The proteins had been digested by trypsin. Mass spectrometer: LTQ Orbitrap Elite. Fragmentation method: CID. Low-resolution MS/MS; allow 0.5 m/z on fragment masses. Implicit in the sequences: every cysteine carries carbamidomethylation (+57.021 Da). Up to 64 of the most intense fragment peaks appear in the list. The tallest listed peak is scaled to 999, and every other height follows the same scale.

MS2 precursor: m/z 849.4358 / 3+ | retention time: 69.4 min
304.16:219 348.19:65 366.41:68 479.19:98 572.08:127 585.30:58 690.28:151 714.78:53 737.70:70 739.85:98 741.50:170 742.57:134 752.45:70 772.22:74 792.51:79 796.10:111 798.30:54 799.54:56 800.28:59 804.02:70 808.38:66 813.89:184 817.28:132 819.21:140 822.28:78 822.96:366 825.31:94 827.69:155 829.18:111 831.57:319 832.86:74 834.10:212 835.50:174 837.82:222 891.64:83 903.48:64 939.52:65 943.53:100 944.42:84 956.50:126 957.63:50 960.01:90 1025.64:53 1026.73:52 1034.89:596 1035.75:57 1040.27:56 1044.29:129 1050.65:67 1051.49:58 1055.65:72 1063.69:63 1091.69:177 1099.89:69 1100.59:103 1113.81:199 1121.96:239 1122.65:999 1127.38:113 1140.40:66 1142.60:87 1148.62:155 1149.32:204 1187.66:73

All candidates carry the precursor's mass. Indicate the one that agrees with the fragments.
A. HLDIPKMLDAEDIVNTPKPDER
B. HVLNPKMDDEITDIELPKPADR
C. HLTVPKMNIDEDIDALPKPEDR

Option A. Number of matched b and y ions: 17 for A, 2 for B and 7 for C.

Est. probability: 0.99
Matched peaks: 304.16 (y2 +ER), 741.50 (y6), 956.50 (y8 +NT), 1034.89 (y18++), 1148.62 (y20++ +DI), 479.19 (b4), 835.50 (b7 +PKM), 1063.69 (b9 +LD), 796.10 (b14++), 903.48 (b16++ +NT), 1121.96 (b20++), 939.52 (y8-NH3), 348.19 (b3-H2O), 690.28 (y18+++ or b12++), 957.63 (y8 13C)